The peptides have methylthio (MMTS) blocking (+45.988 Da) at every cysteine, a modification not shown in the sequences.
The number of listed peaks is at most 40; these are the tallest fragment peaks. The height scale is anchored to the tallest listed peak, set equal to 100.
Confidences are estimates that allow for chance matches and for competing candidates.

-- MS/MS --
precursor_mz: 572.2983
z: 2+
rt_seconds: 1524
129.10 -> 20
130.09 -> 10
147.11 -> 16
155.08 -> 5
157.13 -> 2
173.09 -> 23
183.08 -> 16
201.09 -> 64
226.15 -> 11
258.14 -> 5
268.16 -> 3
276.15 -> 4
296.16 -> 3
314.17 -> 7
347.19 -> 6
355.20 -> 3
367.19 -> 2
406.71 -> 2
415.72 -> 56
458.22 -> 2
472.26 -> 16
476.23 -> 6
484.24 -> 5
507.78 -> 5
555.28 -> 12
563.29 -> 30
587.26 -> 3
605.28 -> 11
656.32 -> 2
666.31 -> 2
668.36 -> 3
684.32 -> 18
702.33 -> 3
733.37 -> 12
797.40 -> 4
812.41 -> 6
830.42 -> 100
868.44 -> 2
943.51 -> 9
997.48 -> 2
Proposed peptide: EALPKEEAEK
Match probability: 99%
Modified residues: none; Formula: C49H82N12O19; Calculated monoisotopic mass: 1142.5819 Da; Error: +0.1 ppm; Share of listed intensity explained: 96%; Observed mass: 1142.582 Da
Labelled peaks:
y1 147.11
y2 276.15
y3 347.19
y4 476.23
y5 605.28
y6 733.37
y6^2+ 367.19
y7 830.42
y7^2+ 415.72
y8 943.51
y8^2+ 472.26
y9^2+ 507.78
b2 201.09
b3 314.17
b6 668.36
b7 797.40
b8 868.44
b9 997.48
y1-H2O 129.10
y1-NH3 130.09
y2-H2O 258.14
y4-H2O 458.22
y5-H2O 587.26
y7-H2O 812.41
y7-H2O^2+ 406.71
b2-H2O 183.08
b3-H2O 296.16
a2 173.09
parent-H2O^2+ 563.29
int PK 226.15
int PKE 355.20
int PKEE 484.24
int PKEEA 555.28
int PKEEAE 684.32

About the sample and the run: The protein sample was treated with trypsin for digestion. Fragmentation type: HCD.